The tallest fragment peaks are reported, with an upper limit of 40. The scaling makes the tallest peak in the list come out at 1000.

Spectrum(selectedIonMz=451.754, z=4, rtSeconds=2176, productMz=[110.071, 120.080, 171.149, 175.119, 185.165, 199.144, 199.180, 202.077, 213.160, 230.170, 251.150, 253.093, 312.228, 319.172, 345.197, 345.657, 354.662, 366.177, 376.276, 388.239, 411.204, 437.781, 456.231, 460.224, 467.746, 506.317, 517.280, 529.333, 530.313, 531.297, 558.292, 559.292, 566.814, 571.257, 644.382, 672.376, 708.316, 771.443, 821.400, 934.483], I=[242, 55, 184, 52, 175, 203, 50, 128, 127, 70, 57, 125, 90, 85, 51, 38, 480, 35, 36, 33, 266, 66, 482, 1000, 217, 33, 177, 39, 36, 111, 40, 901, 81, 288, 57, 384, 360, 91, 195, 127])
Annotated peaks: 110.071 is H immonium, 171.149 is int VV-CO, 175.119 is y1, 185.165 is int VI-CO, 199.144 is int VV, 213.160 is int VI, 230.170 is intact tag, 251.150 is int LH, 253.093 is int HD, 312.228 is int VIV, 319.172 is y3, 345.197 is b1, 345.657 is y6-H2O++, 354.662 is y6++, 366.177 is int LHD, 411.204 is y7++, 456.231 is y4, 460.224 is b2, 467.746 is y8++, 517.280 is y9++, 531.297 is a3, 559.292 is b3, 566.814 is y10++, 571.257 is y5, 644.382 is a4, 672.376 is b4, 708.316 is y6, 771.443 is b5, 821.400 is y7, 934.483 is y8
Assignment: (tmt)-DDVIVVLLHDHGSR (99%)
Formula: C76[13C]4H131N22[15N]O24; Calculated monoisotopic mass: 1802.9842 Da; Share of listed intensity explained: 93%; Bonds covered: 12 of 13; Measured neutral mass: 1802.987 Da

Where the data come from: The origin of the sample is Chryseobacterium sp. P567. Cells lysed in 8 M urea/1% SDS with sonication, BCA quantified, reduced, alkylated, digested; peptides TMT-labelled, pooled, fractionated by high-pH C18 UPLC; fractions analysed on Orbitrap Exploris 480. Conditions of this sample: strain: WX1; material: cells; time: 24 h; medium: doxycycline degradation medium. The protease here was trypsin. The fragmentation method was HCD, and the measurements were made on Orbitrap Exploris 480.